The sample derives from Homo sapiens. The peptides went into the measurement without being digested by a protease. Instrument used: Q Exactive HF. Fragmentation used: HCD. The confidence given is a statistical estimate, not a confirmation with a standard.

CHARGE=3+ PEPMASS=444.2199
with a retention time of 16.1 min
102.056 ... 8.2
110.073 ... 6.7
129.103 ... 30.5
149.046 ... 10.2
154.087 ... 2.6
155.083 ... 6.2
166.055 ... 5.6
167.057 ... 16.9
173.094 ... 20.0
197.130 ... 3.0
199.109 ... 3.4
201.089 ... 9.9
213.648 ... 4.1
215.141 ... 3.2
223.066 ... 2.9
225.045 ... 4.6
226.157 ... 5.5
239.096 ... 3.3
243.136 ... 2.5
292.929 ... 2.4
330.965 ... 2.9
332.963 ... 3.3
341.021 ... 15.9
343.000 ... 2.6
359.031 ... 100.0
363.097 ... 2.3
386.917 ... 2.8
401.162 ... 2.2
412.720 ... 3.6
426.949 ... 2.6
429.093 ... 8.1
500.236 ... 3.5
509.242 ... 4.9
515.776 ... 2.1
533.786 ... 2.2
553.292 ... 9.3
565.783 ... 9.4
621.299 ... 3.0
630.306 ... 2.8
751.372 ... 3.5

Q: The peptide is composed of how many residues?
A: Residues: 11.

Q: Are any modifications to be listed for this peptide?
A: Yes. Modification(s): oxidation on M11.

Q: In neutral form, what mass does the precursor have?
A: Computed: 1329.638 Da. Method: (m/z − 1.00728) × 3.

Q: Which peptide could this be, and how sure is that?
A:
#1 AEIEHAEKEKM(+15.99) (high)

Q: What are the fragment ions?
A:
- y1, 166.055
- y6, 751.372
- y8^2+, 509.242
- y9^2+, 565.783
- y10^2+, 630.306
- b2, 201.089
- y8-H2O^2+, 500.236
- y9-CH4SO^2+, 533.786
- y10-H2O^2+, 621.299
- a2, 173.094
- imm E, 102.056
- imm H, 110.073